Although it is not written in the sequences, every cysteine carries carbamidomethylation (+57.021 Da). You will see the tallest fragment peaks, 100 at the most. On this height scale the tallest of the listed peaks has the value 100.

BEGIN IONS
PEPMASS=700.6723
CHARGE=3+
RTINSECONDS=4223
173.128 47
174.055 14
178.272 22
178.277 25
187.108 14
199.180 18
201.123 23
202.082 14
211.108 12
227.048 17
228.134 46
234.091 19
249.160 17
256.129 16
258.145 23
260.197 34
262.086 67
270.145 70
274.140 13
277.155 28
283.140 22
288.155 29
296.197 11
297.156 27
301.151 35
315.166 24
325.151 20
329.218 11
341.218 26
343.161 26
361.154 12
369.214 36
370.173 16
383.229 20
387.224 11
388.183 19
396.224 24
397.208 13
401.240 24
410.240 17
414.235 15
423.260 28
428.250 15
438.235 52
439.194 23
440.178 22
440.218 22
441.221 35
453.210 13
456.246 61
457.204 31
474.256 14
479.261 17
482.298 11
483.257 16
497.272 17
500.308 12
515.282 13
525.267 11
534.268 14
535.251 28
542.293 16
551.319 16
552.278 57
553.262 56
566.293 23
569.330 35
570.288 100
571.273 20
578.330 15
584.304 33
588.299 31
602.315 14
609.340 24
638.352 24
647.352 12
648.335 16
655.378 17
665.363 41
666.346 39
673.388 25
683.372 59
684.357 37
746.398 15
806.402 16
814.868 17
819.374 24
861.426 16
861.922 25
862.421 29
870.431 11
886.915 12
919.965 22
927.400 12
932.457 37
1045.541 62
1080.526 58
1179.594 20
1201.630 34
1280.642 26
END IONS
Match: TCVQLW(+31.99)TVGNYHWYLK
How sure: good, 85%
Lower-ranked matches: other, speculative, 15%
PTMs: dioxidation on W6
Theoretical neutral mass: 2098.9935 Da
Mass error: +0.8 ppm
Explained intensity: 16%
Bond coverage: 10 of 15
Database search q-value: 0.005
Order not shown by the fragments: T1-C2, L5-W6, G9-Y11, L15-K16
Identified fragments:
mz,ion
234.091,a2
260.197,y2
262.086,b2
361.154,b3
423.260,y3
609.340,y4
746.398,y5
806.402,y12 2+
861.426,y13-H2O 2+
861.922,y13-NH3 2+
862.421,y13-NH3 2+ isotope
870.431,y13 2+
919.965,y14 2+
1080.526,y8
1179.594,y9
1280.642,y10

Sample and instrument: Enzymatic digestion was performed using trypsin. These spectra were measured on Orbitrap Fusion Lumos.